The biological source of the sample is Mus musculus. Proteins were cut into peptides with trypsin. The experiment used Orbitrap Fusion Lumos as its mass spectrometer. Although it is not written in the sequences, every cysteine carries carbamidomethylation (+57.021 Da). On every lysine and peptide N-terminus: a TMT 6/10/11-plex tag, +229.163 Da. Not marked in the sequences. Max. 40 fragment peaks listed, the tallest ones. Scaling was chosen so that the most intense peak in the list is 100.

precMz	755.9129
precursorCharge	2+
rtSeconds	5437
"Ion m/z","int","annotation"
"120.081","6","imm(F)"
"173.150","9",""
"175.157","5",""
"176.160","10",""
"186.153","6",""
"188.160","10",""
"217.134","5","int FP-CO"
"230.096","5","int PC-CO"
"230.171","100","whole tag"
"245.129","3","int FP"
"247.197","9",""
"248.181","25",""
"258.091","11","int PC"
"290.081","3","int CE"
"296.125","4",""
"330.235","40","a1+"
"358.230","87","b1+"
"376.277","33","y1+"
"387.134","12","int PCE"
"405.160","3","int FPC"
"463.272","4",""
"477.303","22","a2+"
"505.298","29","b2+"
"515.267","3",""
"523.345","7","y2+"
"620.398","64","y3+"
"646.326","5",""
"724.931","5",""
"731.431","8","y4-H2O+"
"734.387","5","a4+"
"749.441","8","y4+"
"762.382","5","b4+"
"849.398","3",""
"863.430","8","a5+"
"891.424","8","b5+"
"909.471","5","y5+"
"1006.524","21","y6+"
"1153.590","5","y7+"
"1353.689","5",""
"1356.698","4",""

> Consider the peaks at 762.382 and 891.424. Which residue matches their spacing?
With a residue mass of 129.043, glutamate (E) matches the gap of 129.042.

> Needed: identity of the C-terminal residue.
Lysine [K].

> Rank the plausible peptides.
QFPCEPFK
Est. probability: 0.99
Alternative assignments: none

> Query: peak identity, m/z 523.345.
m/z 523.345 is assigned as y2+, that is, the last 2 residues (FK), charge 1+.

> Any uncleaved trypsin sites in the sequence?
There are none.

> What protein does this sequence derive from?
Aspartate--tRNA ligase, cytoplasmic (Dars1, Q922B2), residues 331 to 338.

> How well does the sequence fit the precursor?
Theoretical m/z = 755.9101, thus error = +3.8 ppm.